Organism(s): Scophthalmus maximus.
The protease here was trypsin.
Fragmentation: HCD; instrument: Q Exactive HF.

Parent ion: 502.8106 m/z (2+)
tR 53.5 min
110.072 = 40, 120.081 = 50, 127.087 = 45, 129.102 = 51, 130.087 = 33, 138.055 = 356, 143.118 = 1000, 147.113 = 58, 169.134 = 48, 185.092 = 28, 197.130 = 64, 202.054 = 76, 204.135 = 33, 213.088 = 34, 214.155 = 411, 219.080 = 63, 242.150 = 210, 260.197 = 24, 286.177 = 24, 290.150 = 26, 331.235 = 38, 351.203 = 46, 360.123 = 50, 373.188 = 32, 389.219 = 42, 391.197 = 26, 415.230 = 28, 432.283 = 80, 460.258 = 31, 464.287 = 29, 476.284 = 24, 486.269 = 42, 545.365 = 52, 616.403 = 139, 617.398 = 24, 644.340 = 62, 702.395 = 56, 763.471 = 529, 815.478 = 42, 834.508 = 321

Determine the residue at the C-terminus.
Lysine (K).

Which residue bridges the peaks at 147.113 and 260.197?
The gap is 113.084, which matches leucine or isoleucine (L/I), residue mass 113.084.

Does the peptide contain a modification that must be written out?
Nope.

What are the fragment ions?
120.081: immonium F, 129.102: y1-H2O, 130.087: y1-NH3, 143.118: a2, 147.113: y1, 214.155: a3, 242.150: b3, 260.197: y2, 286.177: TLA internal, 331.235: y3, 389.219: b4, 616.403: y6, 763.471: y7, 834.508: y8

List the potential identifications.
AVAFTLAALK, probability 99%

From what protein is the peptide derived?
Secreted protein (F2P81_004636, A0A6A4TEQ5), residues 78 to 87.

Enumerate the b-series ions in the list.
b3 and b4.

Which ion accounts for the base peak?
That peak, m/z 143.118, is a2: the first 2 residues (AV), charge 1+, minus CO.

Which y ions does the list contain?
y1, y2, y3, y6, y7 and y8.